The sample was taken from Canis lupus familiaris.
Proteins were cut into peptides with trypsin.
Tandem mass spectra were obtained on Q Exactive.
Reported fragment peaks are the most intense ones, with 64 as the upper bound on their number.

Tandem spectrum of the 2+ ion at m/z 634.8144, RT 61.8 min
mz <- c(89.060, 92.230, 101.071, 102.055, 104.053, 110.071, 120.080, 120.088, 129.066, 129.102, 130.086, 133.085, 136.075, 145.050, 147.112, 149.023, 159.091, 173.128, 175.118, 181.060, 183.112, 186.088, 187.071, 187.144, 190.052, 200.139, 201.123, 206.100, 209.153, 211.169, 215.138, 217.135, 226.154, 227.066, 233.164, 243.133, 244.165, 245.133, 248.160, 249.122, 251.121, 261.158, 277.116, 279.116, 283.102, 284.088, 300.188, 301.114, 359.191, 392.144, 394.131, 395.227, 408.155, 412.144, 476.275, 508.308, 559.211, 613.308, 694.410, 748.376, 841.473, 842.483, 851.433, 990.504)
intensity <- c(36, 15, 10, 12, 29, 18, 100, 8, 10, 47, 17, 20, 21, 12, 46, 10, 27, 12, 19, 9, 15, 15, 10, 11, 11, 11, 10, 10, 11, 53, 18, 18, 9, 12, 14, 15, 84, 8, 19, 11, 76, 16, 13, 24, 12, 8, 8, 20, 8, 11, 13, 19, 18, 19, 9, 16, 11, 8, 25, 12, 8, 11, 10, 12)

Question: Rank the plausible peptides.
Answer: MFEIIFEDPK
Confidence: 99%

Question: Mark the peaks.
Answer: 102.055 [imm E]; 104.053 [imm M]; 120.080 [imm F]; 129.102 [y1-H2O]; 130.086 [y1-NH3]; 147.112 [y1]; 226.154 [y2-H2O]; 244.165 [y2]; 251.121 [a2]; 279.116 [b2]; 359.191 [y3]; 392.144 [internal FED]; 408.155 [b3]; 748.376 [y6]; 990.504 [y8]
Further peaks fit a co-eluting peptide: QDGQFSVLFTK (2+, m/z 635.33): 248.160 [y2]; 301.114 [b3]; 395.227 [y3]; 508.308 [y4]; 694.410 [y6]; 841.473 [y7]